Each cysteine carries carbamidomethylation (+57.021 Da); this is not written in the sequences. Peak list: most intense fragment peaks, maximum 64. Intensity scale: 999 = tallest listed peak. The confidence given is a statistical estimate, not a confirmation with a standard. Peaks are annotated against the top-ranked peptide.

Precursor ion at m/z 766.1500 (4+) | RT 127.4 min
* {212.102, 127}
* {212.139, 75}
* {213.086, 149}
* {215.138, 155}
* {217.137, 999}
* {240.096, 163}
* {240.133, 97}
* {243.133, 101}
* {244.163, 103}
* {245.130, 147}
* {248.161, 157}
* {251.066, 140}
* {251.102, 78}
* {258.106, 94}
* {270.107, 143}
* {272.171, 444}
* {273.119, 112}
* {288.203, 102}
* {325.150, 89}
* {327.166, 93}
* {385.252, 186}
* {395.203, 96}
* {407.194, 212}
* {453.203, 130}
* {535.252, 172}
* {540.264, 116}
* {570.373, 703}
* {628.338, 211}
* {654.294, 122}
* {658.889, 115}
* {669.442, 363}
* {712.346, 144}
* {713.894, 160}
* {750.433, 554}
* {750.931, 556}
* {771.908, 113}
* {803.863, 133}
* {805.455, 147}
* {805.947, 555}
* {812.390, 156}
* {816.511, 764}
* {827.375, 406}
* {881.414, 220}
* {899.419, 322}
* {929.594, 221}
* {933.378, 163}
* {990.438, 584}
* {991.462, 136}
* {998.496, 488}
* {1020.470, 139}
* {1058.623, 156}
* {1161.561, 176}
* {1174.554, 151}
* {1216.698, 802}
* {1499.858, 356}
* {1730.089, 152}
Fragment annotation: 272.171 = y2 +PR, 385.252 = y3 +I, 570.373 = y5 +GK, 669.442 = y6 +V, 816.511 = y7 +F, 929.594 = y8 +I, 1058.623 = y9 +E, 1216.698 = y11 +GT, 1499.858 = y14 +PSV, 750.433 = y14²⁺, 812.390 = b8, 899.419 = b9 +S, 998.496 = b10 +V, 1161.561 = b11 +Y, 805.455 = y15-H2O²⁺, 805.947 = y15-NH3²⁺, 243.133 = b5-H2O²⁺, 881.414 = b9-H2O, 212.102 = internal-GGP, 213.086 = internal-PD, 251.102 = internal-YS, 273.119 = internal-SGQ, 407.194 = internal-PPPD, 750.931 = y14²⁺ 13C
Sequences that fit: {"KYGGPPPDSVYSGQQPSVGTEIFVGKIPR picked at isotope +1": "highly likely"}
Modifications: none
Elemental formula: C139H214N36O42
Theoretical neutral mass: 3059.5716 Da
Explained intensity: 58%
Backbone bonds with an ion: 13 of 28
Protein: Heterogeneous nuclear ribonucleoprotein Q (SYNCRIP, O60506)
Residues: 143-171
Organism: Homo sapiens
Precursor neutral mass: 3060.571 Da (M+1 peak)

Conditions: The specimen is from Homo sapiens. The sample: material: colon mucosa biopsy (sigmoid); clinical group: ulcerative colitis (non-inflamed tissue); method: nanoLC C18, Q Exactive Plus, positive DDA, label-free. Digestion: trypsin. MS/MS fragmentation: HCD.